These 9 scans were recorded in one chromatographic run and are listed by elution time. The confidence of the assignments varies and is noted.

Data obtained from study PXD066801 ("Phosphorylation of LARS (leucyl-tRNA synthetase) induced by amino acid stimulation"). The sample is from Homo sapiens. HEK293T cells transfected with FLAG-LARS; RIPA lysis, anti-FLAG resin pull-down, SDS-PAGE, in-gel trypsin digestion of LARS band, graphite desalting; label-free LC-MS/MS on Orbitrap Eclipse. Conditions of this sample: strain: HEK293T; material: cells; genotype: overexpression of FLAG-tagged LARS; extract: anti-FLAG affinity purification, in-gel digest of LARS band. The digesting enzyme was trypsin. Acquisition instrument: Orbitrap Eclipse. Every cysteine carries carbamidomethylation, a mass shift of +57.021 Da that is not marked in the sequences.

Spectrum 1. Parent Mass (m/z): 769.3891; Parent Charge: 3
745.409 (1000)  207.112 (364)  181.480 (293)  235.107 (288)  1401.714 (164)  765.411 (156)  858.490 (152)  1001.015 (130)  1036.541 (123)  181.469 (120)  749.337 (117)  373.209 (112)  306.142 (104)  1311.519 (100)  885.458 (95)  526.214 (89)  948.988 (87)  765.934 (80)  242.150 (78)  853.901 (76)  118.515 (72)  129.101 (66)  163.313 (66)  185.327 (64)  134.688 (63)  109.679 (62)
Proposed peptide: SFASQQQKPEDTTIPSTELAK - 90%
Fragment annotation: 129.101 y1-18, 207.112 a2, 235.107 b2, 306.142 b3, 373.209 y7^2, 745.409 y7, 765.411 y14^2, 858.490 y8, 948.988 y17-17^2, 1001.015 y18^2, 1036.541 y19^2, 1401.714 y13

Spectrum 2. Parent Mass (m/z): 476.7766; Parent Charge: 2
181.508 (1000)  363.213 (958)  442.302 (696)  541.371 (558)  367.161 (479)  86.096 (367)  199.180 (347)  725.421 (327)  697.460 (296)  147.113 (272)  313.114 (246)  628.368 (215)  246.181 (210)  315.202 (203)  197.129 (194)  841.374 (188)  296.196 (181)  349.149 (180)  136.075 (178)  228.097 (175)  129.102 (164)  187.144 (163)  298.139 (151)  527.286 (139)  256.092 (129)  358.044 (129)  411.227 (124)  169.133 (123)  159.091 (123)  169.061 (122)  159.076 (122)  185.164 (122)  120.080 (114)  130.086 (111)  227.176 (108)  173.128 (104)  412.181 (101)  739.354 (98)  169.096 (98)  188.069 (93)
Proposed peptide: [Delta:H(2)C(2)]-DNGVVPVVK - 85%
Fragment annotation: 129.102 y1-18, 130.086 y1-17, 147.113 y1, 228.097 a2, 246.181 y2, 256.092 b2, 296.196 internal VVP, 313.114 b3, 412.181 b4, 442.302 y4, 541.371 y5, 697.460 y7

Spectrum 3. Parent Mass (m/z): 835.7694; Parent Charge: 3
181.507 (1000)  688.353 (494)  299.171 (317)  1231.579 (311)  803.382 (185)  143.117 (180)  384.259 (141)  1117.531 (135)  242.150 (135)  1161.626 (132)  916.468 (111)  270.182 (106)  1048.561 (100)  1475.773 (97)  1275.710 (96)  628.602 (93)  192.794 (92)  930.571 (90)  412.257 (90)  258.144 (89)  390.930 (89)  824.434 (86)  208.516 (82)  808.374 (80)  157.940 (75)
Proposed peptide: GISLQGLHNQLLNSNLDPSEVEK - 90%
Fragment annotation: 143.117 a2, 242.150 internal LQ, 258.144 b3, 299.171 internal LQG, 412.257 internal LQGL, 688.353 y6, 803.382 y7, 916.468 y8, 1048.561 b10, 1117.531 y10, 1161.626 b11, 1231.579 y11, 1475.773 b14

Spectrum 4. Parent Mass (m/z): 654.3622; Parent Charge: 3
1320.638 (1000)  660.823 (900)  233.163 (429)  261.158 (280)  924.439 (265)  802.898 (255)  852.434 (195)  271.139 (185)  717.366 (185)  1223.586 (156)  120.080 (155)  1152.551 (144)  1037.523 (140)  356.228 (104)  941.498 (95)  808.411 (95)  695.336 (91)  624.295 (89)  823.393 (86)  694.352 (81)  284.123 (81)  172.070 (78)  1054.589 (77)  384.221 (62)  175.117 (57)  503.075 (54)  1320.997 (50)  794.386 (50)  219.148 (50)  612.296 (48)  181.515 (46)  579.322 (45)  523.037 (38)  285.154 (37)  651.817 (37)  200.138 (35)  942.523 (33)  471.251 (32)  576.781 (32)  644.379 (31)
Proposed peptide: ISGDKVNVAGLVLAGSADFK - 75%
Fragment annotation: 120.080 imm F, 471.251 b10^2, 624.295 y6, 695.336 y7, 808.411 y8, 941.498 b10, 1054.589 b11

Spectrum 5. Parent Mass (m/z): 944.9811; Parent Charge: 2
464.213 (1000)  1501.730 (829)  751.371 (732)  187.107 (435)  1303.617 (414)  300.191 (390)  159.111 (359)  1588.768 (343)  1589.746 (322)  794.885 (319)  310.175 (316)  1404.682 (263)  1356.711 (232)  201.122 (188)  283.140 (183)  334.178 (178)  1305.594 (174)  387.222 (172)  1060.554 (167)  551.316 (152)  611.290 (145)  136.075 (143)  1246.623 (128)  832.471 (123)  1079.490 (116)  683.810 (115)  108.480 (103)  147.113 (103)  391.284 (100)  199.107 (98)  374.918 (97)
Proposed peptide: VSLSQQLTETQHRSM[Oxidation]K - 80%
Fragment annotation: 147.113 y1, 159.111 a2, 187.107 b2, 300.191 b3, 387.222 b4, 1246.623 y10, 1589.746 y13

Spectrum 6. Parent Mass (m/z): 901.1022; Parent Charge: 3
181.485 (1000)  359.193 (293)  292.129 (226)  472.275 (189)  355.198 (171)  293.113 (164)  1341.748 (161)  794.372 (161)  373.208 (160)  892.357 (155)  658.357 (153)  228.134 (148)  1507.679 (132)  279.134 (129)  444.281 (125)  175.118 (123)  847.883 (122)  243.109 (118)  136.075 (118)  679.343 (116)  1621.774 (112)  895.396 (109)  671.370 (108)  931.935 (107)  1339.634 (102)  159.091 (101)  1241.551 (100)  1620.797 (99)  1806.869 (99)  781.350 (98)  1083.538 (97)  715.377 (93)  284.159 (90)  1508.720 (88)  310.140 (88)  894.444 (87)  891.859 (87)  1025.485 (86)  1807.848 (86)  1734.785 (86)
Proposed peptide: ITSAVWGPLGECIIAGHESGELNQY - 60%
Fragment annotation: 136.075 imm Y, 159.091 imm W, 284.159 b3-18, 292.129 y2-18, 293.113 y2-17, 310.140 y2, 355.198 b4-18, 359.193 internal TSAV, 373.208 b4, 444.281 a5, 472.275 b5, 658.357 b6, 715.377 b7

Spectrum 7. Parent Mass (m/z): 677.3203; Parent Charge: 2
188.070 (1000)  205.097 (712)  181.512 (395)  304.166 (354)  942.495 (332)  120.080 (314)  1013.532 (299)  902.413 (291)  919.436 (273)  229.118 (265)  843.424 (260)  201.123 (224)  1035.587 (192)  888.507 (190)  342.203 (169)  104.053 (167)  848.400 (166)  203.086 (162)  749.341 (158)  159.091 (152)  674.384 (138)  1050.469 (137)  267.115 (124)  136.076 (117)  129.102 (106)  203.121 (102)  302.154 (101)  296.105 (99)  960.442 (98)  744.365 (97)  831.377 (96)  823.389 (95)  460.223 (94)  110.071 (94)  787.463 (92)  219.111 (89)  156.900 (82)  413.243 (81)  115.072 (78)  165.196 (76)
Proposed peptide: YMNSGPVVAMVW - 90%
Fragment annotation: 104.053 imm M, 136.076 imm Y, 159.091 imm W, 205.097 y1, 267.115 a2, 302.154 internal VAM, 304.166 y2, 749.341 b7, 831.377 b8-17, 848.400 b8, 902.413 b9-17, 919.436 b9, 1050.469 b10

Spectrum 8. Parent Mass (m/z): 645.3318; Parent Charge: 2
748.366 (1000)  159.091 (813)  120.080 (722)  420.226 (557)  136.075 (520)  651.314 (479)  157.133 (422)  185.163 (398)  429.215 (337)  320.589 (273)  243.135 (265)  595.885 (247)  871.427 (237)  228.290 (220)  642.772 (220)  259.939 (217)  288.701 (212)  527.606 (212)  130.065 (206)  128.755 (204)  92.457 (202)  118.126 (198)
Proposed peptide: EIWLPPPQFY - 70%
Fragment annotation: 120.080 imm F, 136.075 imm Y, 159.091 imm W, 243.135 b2, 420.226 internal PPPQ, 429.215 b3, 651.314 y5, 748.366 y6

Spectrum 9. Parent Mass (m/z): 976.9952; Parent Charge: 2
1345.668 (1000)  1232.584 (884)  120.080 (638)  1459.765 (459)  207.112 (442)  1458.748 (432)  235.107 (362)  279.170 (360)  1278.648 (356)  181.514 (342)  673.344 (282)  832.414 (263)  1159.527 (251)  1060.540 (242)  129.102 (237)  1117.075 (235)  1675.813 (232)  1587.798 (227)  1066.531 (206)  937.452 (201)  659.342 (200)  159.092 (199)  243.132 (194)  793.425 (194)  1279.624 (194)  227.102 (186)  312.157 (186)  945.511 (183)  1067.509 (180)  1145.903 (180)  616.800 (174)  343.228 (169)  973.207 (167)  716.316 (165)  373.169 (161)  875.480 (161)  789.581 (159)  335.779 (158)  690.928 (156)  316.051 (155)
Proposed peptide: KTEPATGFIDGDLIESFL - 90%
Fragment annotation: 120.080 imm F, 207.112 internal SF-28, 227.102 internal EP, 235.107 internal SF, 279.170 y2, 616.800 b12^2, 673.344 b13^2, 832.414 b8, 945.511 b9, 1060.540 b10, 1232.584 b12, 1345.668 b13, 1458.748 b14, 1587.798 b15